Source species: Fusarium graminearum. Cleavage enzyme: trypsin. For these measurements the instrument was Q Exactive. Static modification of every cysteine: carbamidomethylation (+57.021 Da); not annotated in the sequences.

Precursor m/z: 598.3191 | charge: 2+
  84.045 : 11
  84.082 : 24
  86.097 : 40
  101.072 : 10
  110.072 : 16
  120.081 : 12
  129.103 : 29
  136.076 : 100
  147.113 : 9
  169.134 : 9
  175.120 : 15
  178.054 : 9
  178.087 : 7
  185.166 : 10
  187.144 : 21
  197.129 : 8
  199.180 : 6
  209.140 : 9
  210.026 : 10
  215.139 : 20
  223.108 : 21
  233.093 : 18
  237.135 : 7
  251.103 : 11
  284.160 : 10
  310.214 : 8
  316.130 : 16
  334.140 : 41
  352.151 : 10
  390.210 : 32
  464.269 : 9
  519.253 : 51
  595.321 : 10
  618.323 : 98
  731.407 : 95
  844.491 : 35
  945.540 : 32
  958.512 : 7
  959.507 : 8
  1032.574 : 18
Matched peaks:
- imm(Y), 136.076
- y(6), 618.323
- y(7), 731.407
- y(5), 519.253
- b(3)-H2O, 334.140
- imm(L/I), 86.097
- y(8), 844.491
- y(9), 945.540
- y(4), 390.210
- a(2), 223.108
- int TL-CO, 187.144
- int TL, 215.139
- b(2)-H2O, 233.093
- y(10), 1032.574
- y(1), 175.120
- b(2), 251.103
- imm(E-H2O), 84.045
- b(3), 352.151
- y(9)-H2O²⁺, 464.269
- int TL-H2O, 197.129
Peptide: YSTLLVESGAR
Chance of being right: 99%
Modified residues: none
Formula: C52H86N14O18
Calculated monoisotopic mass: 1194.6245 Da
Matched intensity: 75%
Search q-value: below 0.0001
Stretches of unproven order: S8-A10